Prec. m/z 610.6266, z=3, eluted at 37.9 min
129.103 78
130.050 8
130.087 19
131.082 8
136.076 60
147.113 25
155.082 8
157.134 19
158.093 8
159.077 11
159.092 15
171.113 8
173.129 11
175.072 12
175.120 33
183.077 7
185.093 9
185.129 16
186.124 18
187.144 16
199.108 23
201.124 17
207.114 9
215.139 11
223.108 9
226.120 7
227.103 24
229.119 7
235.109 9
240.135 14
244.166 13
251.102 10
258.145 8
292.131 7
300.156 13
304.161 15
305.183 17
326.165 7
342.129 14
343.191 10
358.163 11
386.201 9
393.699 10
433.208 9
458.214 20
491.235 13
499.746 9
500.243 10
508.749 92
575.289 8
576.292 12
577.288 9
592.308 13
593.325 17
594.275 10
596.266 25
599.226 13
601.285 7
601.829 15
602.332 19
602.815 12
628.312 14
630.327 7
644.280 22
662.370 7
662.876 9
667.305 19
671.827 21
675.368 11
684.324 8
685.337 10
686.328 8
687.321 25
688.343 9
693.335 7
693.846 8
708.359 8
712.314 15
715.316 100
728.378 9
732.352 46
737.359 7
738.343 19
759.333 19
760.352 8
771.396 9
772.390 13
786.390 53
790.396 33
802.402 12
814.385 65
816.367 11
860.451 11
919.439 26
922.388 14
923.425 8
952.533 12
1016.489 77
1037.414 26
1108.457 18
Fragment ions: 129.10: y1-H2O+, 130.09: y1-NH3+, 147.11: y1+, 159.09: imm(W), 201.12: y2-NH3+, 300.16: EAV internal, 305.18: y3+, 326.17: b2-NH3+, 342.13: PED internal, 343.19: b2+, 358.16: b6++, 458.21: b3+, 499.75: y9-H2O++, 500.24: y9-H2O++ isotope, 508.75: y9++, 644.28: b5+, 675.37: y6+, 687.32: a6+, 712.31: PEDEQI internal, 715.32: b6+, 772.39: y7-H2O+, 786.39: a7+, 790.40: y7+, 814.39: b7+, 919.44: y8+, 1016.49: y9+
Putative IDs:
1. WRN[+0.9840]GEAVPEDEQISAK (98%)
Modified residues: deamidation on N3 | Molecular formula: C78H120N22O29 | Explained intensity: 45% | Bonds covered: 10 of 15 | Measured neutral mass: 1828.858 Da | Residues the ladder does not order: W1-R2, G4-E5, E11-I13, S14-A15

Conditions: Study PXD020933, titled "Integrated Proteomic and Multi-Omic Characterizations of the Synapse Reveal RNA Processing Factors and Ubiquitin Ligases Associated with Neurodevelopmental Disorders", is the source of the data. Organisms in this study: Homo sapiens and Mus musculus. The sample: strain: hiPSC-derived induced neurons; material: induced neurons; time: 3 weeks; extract: postsynaptic density fraction. Proteins were digested with trypsin. Fragment spectra were generated by HCD and measured on Q Exactive.